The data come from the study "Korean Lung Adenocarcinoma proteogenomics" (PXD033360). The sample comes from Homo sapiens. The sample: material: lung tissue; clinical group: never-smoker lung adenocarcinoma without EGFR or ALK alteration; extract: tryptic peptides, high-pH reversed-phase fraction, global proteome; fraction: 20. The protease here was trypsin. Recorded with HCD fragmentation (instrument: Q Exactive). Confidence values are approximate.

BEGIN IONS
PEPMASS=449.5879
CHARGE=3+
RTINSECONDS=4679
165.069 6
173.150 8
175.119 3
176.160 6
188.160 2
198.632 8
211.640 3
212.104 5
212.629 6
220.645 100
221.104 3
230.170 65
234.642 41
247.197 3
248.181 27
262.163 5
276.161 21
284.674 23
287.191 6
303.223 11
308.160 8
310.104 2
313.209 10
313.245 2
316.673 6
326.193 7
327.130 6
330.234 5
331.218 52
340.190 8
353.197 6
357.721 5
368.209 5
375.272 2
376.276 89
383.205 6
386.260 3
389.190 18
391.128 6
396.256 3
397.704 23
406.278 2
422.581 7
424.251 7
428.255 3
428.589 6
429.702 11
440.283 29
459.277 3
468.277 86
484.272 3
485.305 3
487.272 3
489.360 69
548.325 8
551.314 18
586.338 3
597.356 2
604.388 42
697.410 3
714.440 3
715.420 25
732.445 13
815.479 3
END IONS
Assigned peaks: 376.276 [y1 +K[TMT6plex]], 489.360 [y2 +L], 604.388 [y3 +D], 732.445 [y4 +Q], 331.218 [b1 +[TMT6plex]-T], 468.277 [b2 +H], 234.642 [b2²⁺], 308.160 [b3²⁺ +M[Oxidation]], 429.702 [b5²⁺ +QD], 714.440 [y4-H2O], 715.420 [y4-NH3], 357.721 [y4-H2O²⁺], 815.479 [y5-CH4SO], 551.314 [b3-CH4SO], 303.223 [a1], 440.283 [a2], 428.255 [prec-CH4SO³⁺], 391.128 [internal-M[Oxidation]QD], 230.170 [whole tag]
Proposed sequence: [TMT6plex]-THM[Oxidation]QDLK[TMT6plex] - confident
Elemental formula: C52[13C]8H101N13[15N]2O17S
Theoretical neutral mass: 1345.7430 Da
Intensity explained: 59%
Backbone bonds with an ion: 6 of 6
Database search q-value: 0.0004
Order taken from the database: none